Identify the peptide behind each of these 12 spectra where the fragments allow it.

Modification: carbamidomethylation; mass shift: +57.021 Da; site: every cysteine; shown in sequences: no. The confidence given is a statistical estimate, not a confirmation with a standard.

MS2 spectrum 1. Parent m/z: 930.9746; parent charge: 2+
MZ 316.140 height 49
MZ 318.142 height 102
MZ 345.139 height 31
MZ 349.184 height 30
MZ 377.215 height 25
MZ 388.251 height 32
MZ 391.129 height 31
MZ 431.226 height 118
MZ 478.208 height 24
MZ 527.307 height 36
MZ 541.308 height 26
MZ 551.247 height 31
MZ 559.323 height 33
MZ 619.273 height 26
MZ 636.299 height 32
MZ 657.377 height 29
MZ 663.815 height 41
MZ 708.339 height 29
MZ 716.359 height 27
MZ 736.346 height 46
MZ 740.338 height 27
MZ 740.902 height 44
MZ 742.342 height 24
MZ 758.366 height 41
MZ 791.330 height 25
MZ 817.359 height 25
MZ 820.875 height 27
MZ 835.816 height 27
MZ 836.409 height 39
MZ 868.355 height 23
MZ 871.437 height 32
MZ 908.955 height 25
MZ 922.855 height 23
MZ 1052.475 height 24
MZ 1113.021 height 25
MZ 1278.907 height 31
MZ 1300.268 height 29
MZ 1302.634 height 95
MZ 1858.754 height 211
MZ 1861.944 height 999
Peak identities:
636.299 y5
1302.634 y11
318.142 b3
431.226 b4
559.323 b5
619.273 y5-NH3
817.359 y7-NH3
541.308 b5-H2O
Potential peptides: {"(+26.02)-YAGLKPEELPTCESLK": "low, 40%"}
Neutral mass: 1859.935 Da

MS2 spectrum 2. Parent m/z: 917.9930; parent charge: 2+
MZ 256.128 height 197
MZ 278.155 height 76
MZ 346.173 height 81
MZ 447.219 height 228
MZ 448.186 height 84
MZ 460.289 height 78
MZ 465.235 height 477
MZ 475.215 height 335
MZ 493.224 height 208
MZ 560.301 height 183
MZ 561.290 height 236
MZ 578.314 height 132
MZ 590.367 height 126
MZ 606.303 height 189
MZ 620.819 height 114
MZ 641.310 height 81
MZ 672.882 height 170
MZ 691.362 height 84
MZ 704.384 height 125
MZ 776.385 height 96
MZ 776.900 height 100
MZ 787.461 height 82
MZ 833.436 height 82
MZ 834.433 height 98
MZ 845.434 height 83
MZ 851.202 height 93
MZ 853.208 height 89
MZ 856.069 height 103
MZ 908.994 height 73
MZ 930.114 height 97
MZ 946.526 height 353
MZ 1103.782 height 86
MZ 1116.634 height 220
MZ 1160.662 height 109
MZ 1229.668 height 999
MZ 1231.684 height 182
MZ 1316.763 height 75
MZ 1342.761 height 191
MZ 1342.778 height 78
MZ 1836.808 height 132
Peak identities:
704.384 y6
833.436 y7
946.526 y8
1116.634 y10
1229.668 y11
1342.761 y12
493.224 b4
606.303 b5
776.385 b7
475.215 b4-H2O
465.235 a4
908.994 precursor-H2O++
641.310 int P(+15.99)GILED
Potential peptides: {"LESYLP(+15.99)GILEDITSIR": "low, 40%"}
Neutral mass: 1833.971 Da

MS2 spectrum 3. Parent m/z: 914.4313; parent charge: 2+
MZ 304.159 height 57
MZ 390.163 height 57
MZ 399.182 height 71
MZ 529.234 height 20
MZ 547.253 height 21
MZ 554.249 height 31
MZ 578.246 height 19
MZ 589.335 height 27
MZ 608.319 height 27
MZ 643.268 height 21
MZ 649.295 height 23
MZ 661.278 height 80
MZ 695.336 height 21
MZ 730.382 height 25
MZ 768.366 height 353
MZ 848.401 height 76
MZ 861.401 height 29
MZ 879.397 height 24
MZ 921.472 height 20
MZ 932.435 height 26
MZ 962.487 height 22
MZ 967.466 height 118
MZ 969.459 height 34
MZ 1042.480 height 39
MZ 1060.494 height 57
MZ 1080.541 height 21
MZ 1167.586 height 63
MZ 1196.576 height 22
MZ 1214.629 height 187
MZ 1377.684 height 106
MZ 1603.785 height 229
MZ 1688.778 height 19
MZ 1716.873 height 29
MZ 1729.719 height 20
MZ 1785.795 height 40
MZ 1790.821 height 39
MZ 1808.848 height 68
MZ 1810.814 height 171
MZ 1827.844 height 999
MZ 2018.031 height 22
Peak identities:
768.366 y6
967.466 y8
1080.541 y9
1167.586 y10
399.182 b3
661.278 b5
861.401 b7
932.435 b8
1060.494 b9
879.397 y7-NH3
529.234 b4-NH3
643.268 b5-H2O
1042.480 b9-H2O
1827.844 precursor
Potential peptides: {"(+26.02)-EKDFDSLAQPSFFDR": "very low, 35%"}
Neutral mass: 1826.848 Da

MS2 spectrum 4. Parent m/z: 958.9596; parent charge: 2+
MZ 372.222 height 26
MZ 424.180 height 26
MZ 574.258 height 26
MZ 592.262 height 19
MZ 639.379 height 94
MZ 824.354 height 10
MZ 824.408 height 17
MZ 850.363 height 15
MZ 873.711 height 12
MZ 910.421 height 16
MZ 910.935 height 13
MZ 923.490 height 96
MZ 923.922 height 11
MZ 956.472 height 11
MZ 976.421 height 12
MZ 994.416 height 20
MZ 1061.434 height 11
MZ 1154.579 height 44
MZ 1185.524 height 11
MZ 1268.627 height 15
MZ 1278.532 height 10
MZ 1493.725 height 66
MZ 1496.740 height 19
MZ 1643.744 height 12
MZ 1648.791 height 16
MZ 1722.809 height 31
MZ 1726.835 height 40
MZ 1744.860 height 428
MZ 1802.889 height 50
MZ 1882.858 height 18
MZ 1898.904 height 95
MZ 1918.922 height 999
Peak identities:
372.222 y4
639.379 y7
923.490 y10
1154.579 y13
1268.627 y14
1493.725 y17
824.408 y19++
1744.860 y20
424.180 b5
850.363 b10
994.416 b12
1278.532 b15
1726.835 y20-H2O
574.258 b7-H2O
Potential peptides: {"DGPPGPAGNSGSP(+15.99)GNPGIAGPK": "low, 40%"}
Neutral mass: 1915.905 Da

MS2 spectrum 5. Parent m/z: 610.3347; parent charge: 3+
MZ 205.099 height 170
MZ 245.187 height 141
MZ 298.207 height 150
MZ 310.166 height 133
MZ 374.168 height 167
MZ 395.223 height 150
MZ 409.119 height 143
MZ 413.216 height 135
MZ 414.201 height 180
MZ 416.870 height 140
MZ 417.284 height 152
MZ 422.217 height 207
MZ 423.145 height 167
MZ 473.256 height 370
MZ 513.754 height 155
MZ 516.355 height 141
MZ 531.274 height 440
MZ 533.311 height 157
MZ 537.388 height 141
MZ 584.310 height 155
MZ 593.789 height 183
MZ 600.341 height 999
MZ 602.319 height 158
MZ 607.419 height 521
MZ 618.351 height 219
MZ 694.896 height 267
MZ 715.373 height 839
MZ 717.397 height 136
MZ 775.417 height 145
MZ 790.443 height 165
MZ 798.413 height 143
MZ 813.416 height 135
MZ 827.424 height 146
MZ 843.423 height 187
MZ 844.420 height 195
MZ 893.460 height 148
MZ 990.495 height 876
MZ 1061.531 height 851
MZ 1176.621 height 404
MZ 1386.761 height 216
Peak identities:
600.341 y5
715.373 y6
843.423 y7
422.217 y7++
990.495 y8
1061.531 y9
531.274 y9++
1386.761 y12
413.216 y7-H2O++
790.443 y14-NH3++
205.099 a2
844.420 y7 13C
Potential peptides: {"TMPLVLLAFQDKPEAR": "high, 90%"}
PTMs: none
Precursor error: -5.1 ppm
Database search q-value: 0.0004
Neutral mass: 1827.982 Da

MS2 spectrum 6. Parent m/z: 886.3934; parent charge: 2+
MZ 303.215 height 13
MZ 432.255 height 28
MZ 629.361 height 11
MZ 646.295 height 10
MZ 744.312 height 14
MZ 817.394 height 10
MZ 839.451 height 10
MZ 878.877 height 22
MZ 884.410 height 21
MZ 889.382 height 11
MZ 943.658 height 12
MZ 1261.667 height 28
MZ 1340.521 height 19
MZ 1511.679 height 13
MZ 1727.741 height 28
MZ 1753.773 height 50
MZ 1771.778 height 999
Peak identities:
303.215 y2
432.255 y3
884.410 y7
1340.521 b11
1771.778 precursor
Potential peptides: {"MLLEYTDSSYDEKR + a sodium ion in place of a proton (+21.982 Da) (site open)": "low, 40%"}
Neutral mass: 1770.772 Da

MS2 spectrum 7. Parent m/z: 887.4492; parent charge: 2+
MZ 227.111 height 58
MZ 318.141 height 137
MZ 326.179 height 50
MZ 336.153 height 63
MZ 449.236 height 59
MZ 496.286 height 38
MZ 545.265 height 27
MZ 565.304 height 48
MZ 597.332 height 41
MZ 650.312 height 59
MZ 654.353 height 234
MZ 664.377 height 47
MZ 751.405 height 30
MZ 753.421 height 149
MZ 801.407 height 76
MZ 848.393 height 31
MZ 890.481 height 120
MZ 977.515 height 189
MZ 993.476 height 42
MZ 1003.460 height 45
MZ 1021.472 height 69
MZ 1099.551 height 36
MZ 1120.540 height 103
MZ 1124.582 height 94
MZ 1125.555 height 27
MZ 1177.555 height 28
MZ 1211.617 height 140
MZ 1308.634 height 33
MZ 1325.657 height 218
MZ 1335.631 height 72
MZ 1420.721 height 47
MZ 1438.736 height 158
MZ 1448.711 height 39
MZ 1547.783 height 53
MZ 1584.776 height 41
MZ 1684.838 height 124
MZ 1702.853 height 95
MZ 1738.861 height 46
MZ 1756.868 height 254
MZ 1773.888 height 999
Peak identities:
227.111 y2
326.179 y3
496.286 y5
597.332 y6
654.353 y7
753.421 y8
890.481 y9
977.515 y10
1124.582 y11
1211.617 y12
1325.657 y13
1438.736 y14
801.407 y15++
1702.853 y16
336.153 b3
449.236 b4
650.312 b6
1021.472 b9
1120.540 b10
1177.555 b11
1335.631 b13
1448.711 b14
1547.783 b15
1684.838 b16
1308.634 y13-NH3
1420.721 y14-H2O
1584.776 y15-NH3
318.141 b3-H2O
545.265 b5-H2O
1003.460 b9-H2O
993.476 a9
1773.888 precursor
Potential peptides: {"ATYLNSFSHVGTGIVHA": "very high, 99%"}
PTMs: none
Precursor error: -0.4 ppm
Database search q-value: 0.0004
Neutral mass: 1772.884 Da

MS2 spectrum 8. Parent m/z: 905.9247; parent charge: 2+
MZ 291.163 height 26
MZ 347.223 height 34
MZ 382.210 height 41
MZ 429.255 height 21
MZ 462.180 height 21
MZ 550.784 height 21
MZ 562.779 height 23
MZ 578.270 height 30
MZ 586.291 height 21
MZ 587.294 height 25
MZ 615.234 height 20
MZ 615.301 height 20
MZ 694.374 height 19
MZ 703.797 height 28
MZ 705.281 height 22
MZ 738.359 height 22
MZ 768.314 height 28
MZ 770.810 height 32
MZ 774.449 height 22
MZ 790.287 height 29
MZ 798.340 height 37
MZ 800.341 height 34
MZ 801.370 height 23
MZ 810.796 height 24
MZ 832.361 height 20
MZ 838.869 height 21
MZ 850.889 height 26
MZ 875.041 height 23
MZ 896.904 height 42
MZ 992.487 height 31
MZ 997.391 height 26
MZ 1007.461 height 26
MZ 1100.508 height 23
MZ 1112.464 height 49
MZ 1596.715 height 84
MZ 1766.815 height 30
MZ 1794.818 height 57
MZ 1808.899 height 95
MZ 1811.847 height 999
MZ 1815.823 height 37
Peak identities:
291.163 y3
798.340 y7
1112.464 y10
1596.715 y14
586.291 b5
382.210 b4-H2O
896.904 precursor-H2O++
Potential peptides: {"TLGQWIAENPDCLGSK and a sodium ion in place of a proton (+21.982 Da), position not fixed by the fragments": "low, 40%"}
Neutral mass: 1809.835 Da

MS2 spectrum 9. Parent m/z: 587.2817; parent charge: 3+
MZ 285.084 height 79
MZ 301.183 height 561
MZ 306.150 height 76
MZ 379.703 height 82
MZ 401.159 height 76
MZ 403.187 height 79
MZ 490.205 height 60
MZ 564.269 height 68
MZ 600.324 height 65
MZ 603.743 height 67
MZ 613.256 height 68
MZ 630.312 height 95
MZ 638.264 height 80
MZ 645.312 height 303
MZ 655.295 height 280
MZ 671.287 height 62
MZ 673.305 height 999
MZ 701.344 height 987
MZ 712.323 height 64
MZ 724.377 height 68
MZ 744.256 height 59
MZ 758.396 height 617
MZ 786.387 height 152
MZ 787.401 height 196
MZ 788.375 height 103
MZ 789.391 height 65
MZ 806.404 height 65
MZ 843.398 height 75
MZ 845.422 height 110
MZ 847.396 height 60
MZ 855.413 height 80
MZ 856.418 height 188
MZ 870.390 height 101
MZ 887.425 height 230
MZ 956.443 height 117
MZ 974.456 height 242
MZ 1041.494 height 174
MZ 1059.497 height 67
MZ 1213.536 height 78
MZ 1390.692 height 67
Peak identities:
301.183 y3
701.344 y7
887.425 y8
974.456 y9
673.305 b6
786.387 b7
1059.497 b9
870.390 y8-NH3
956.443 y9-H2O
655.295 b6-H2O
855.413 b8-H2O
1041.494 b9-H2O
1213.536 b11-H2O
645.312 a6
758.396 a7
Potential peptides: {"MNRPSSISWDGLDPGK": "high, 90%"}
PTMs: none
Precursor error: -7.2 ppm
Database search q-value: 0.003
Neutral mass: 1758.823 Da

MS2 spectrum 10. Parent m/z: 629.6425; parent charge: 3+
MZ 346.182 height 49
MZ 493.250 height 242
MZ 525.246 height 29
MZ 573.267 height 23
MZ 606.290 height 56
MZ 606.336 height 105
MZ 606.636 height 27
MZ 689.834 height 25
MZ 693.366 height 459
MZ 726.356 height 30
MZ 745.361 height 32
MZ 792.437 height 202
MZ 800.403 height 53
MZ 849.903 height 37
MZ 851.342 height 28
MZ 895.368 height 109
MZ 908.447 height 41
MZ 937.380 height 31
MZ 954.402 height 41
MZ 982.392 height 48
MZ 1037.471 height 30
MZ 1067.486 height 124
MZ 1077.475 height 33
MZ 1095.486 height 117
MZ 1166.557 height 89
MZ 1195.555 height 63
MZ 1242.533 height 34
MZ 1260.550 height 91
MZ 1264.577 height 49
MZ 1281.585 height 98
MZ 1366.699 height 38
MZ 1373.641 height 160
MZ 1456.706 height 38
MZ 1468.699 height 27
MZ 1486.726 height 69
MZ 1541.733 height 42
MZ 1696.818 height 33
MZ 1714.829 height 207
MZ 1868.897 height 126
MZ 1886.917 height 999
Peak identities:
346.182 y3
493.250 y4
606.336 y5
693.366 y6
792.437 y7
573.267 y10++
1260.550 y11
1373.641 y12
1486.726 y13
800.403 y14++
1714.829 y15
908.447 y16++
895.368 b8
982.392 b9
1095.486 b10
1281.585 b12
1541.733 b14
1242.533 y11-H2O
1468.699 y13-H2O
1696.818 y15-H2O
1077.475 b10-H2O
954.402 a9
1067.486 a10
1886.917 precursor
Potential peptides: {"ATDLLLDDSLVSLFGNR with a calcium ion in place of two protons (+37.947 Da) (unlocalised)": "high, 90%"}
Neutral mass: 1885.906 Da

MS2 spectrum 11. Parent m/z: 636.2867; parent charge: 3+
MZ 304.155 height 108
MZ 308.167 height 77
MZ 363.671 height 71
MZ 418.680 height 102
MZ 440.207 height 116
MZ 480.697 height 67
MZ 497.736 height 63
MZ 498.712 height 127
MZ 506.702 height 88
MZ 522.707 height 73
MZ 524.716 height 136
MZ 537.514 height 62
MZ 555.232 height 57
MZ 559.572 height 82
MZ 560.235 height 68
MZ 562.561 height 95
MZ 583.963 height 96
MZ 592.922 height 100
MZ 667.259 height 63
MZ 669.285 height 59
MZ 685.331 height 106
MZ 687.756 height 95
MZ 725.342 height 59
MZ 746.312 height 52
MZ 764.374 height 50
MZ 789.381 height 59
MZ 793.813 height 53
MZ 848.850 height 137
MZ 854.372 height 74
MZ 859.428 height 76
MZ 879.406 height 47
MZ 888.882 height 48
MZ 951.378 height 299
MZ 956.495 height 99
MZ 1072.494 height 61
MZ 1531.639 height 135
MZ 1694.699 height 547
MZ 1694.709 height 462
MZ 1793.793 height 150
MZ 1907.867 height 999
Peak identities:
859.428 y7
956.495 y8
669.285 y11++
1531.639 y13
1694.709 y14
1793.793 y15
418.680 b7++
951.378 b8
524.716 b9++
560.235 b10++
888.882 y15-NH3++
Potential peptides: {"IVYGHLDDPANQEIER with a calcium ion in place of two protons (+37.947 Da) (unlocalised)": "high, 90%"}
Neutral mass: 1905.838 Da

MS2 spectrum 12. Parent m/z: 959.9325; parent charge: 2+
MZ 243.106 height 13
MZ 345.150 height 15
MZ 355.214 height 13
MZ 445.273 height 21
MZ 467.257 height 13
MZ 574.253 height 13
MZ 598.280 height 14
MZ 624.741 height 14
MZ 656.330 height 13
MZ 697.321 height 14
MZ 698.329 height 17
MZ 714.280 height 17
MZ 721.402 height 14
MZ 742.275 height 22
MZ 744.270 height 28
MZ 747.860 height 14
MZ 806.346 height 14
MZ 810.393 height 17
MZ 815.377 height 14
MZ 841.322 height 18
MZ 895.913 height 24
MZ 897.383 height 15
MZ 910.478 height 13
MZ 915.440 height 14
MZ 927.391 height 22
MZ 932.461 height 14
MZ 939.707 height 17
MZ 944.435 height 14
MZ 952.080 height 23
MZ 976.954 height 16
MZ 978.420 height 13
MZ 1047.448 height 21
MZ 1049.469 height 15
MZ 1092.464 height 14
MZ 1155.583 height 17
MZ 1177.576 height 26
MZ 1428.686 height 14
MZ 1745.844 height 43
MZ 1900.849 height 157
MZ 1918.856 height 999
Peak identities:
445.273 y4
810.393 y7
1177.576 y11
1428.686 y13
742.275 b6
714.280 a6
Potential peptides: {"CMAQNHPGVNVDELGQK with a sodium ion in place of a proton (+21.982 Da); the site is not settled": "low, 40%"}
Neutral mass: 1917.850 Da

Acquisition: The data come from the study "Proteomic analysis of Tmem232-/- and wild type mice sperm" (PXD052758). The sample material stems from Mus musculus. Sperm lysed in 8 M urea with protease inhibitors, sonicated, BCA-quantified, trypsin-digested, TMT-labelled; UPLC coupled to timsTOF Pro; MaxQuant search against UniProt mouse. The sample was digested using trypsin. Run on timsTOF Pro. Charge deconvolution was applied to those fragments whose charge was readable.